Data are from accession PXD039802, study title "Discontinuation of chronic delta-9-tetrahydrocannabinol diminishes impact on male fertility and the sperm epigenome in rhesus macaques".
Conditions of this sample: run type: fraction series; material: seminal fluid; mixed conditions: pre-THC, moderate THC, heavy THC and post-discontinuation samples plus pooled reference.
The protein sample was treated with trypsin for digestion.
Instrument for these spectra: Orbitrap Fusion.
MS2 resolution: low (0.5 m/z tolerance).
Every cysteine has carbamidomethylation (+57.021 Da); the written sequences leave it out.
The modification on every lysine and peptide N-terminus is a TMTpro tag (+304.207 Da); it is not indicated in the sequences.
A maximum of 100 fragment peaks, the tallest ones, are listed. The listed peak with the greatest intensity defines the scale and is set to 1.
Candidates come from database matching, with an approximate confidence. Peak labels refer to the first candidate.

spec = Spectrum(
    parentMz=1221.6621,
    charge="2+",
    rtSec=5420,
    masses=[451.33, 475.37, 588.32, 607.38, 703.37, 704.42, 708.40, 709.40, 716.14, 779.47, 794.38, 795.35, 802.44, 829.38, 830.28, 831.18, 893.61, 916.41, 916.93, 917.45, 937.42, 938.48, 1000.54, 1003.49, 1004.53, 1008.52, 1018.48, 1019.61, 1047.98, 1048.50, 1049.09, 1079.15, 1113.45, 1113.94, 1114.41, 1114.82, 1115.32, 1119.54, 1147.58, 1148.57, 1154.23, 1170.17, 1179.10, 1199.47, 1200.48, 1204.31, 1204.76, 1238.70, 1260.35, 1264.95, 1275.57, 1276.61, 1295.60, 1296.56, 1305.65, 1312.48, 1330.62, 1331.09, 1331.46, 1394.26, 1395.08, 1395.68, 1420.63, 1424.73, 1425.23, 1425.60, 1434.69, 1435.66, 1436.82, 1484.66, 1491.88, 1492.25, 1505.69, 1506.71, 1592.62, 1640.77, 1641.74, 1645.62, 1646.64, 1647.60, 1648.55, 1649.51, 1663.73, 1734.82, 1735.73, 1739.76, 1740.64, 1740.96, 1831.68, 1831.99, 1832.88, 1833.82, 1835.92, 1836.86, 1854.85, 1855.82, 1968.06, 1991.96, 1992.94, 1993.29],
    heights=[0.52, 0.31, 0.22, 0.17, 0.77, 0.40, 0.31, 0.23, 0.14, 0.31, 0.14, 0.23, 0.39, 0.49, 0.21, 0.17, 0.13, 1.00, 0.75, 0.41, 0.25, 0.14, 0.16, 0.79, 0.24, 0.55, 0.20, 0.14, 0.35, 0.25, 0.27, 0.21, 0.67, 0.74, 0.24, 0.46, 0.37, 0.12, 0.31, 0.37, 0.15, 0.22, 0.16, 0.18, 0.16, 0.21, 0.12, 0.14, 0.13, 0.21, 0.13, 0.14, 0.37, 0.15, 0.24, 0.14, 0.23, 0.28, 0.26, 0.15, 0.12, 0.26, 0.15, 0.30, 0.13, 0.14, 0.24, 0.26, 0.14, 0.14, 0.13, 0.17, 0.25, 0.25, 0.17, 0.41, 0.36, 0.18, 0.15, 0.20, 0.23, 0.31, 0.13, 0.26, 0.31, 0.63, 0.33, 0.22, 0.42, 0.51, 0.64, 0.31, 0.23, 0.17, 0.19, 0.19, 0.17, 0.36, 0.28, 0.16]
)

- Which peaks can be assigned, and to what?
    451.33 y1
  607.38 y3
  708.40 y4
  779.47 y5
  937.42 y7
  1008.52 y8
  1238.70 y10
  1295.60 y11
  1424.73 y12
  1640.77 y14
  1739.76 y15
  1854.85 y16
  1968.06 y17
  475.37 b2
  588.32 b3
  703.37 b4
  802.44 b5
  1018.48 b7
  1147.58 b8
  1305.65 b10
  1434.69 b11
  1505.69 b12
  1592.62 b13
  1663.73 b14
  1734.82 b15
  1835.92 b16
  1991.96 b18
  1000.54 b7-H2O
  1119.54 a8 or y9-H2O
  704.42 b4 M+1
  938.48 y7 M+1
  1019.61 b7 M+1
  1296.56 y11 M+1
  1435.66 b11 M+1
  1506.71 b12 M+1
  1641.74 y14 M+1
  1735.73 b15 M+1
  1740.64 y15 M+1
  1855.82 y16 M+1
  1992.94 b18 M+1

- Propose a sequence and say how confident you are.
  #1 AVLDVSEEGTEASAATGVK: near certain